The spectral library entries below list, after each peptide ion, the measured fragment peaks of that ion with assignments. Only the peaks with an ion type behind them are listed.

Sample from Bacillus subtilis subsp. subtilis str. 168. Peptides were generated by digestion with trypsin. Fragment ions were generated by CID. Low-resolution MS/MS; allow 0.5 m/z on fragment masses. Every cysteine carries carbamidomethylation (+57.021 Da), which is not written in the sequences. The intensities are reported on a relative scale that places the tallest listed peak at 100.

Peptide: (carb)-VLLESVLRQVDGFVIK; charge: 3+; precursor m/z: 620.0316
Mz:477.39 | intensity:100 | label:b8++
Mz:905.61 | intensity:75 | label:y8
Mz:858.75 | intensity:69 | label:y15++
Mz:678.41 | intensity:61 | label:y6
Mz:802.29 | intensity:56 | label:y14++
Mz:745.67 | intensity:54 | label:y13++
Mz:681.25 | intensity:41 | label:y12++
Mz:587.98 | intensity:31 | label:y10++
Mz:531.44 | intensity:25 | label:y9++
Mz:541.31 | intensity:22 | label:b9++
Mz:591.06 | intensity:22 | label:b10++
Mz:906.62 | intensity:20 | label:y8 13C
Mz:1081.80 | intensity:18 | label:b9
Mz:777.61 | intensity:18 | label:y7
Mz:797.47 | intensity:16 | label:b7
Mz:679.45 | intensity:14 | label:y6 13C
Mz:369.20 | intensity:14 | label:b3
Mz:585.38 | intensity:13 | label:b5
Mz:666.37 | intensity:13 | label:b6-H2O
Mz:953.73 | intensity:12 | label:b8
Mz:256.18 | intensity:12 | label:b2
Mz:563.48 | intensity:10 | label:y5
Mz:736.65 | intensity:9 | label:y13-H2O++
Mz:498.32 | intensity:7 | label:b4
Mz:778.60 | intensity:6 | label:y7 13C
Mz:750.52 | intensity:5 | label:b13++
Mz:954.74 | intensity:5 | label:b8 13C
Mz:684.55 | intensity:5 | label:b6
Mz:586.53 | intensity:5 | label:b5 13C
Mz:1082.78 | intensity:4 | label:b9 13C
Mz:667.49 | intensity:3 | label:b6-H2O 13C
Mz:800.11 | intensity:3 | label:b14++
Mz:389.34 | intensity:3 | label:y7++
Mz:798.56 | intensity:3 | label:b7 13C
Confidence in the match: 0.90

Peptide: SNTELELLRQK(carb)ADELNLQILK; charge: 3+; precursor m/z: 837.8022
Mz:823.60 | intensity:100 | label:y7-H2O
Mz:728.46 | intensity:69 | label:y6 or y12++
Mz:1085.76 | intensity:65 | label:y9
Mz:806.65 | intensity:61 | label:y13++
Mz:1183.54 | intensity:60 | label:b20++
Mz:1040.91 | intensity:48 | label:y17++
Mz:1156.83 | intensity:38 | label:y10
Mz:1126.90 | intensity:37 | label:b19++
Mz:863.26 | intensity:36 | label:y14++
Mz:984.10 | intensity:33 | label:y16++
Mz:714.33 | intensity:32 | label:b12++
Mz:892.76 | intensity:29 | label:b15++
Mz:1105.43 | intensity:28 | label:y18++
Mz:1056.74 | intensity:28 | label:b9
Mz:1006.09 | intensity:27 | label:b17++
Mz:1086.81 | intensity:27 | label:y9 13C
Mz:678.43 | intensity:26 | label:b11++
Mz:771.76 | intensity:25 | label:b13++
Mz:919.89 | intensity:22 | label:y15++
Mz:970.60 | intensity:19 | label:y8
Mz:1157.78 | intensity:19 | label:y10 13C
Mz:1070.08 | intensity:18 | label:b18++
Mz:1057.88 | intensity:17 | label:b9 13C
Mz:770.51 | intensity:13 | label:b7-NH3
Mz:841.85 | intensity:12 | label:y7
Mz:614.54 | intensity:12 | label:y5
Mz:1061.27 | intensity:12 | label:b18-H2O++
Mz:501.45 | intensity:12 | label:y4
Mz:949.81 | intensity:10 | label:b16++
Mz:900.55 | intensity:10 | label:b8
Confidence in the match: 0.90

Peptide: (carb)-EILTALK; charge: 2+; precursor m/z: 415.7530
Mz:658.42 | intensity:100 | label:y6
Mz:406.88 | intensity:73 | label:prec-H2O++
Mz:545.33 | intensity:67 | label:y5
Mz:432.33 | intensity:37 | label:y4
Mz:173.06 | intensity:31 | label:b1
Mz:399.24 | intensity:29 | label:b3
Mz:286.12 | intensity:21 | label:b2
Mz:147.14 | intensity:10 | label:y1
Mz:331.24 | intensity:7 | label:y3
Mz:381.17 | intensity:6 | label:b3-H2O
Mz:553.40 | intensity:5 | label:b5-H2O
Mz:145.03 | intensity:5 | label:a1
Mz:260.23 | intensity:5 | label:y2
Confidence in the match: 0.85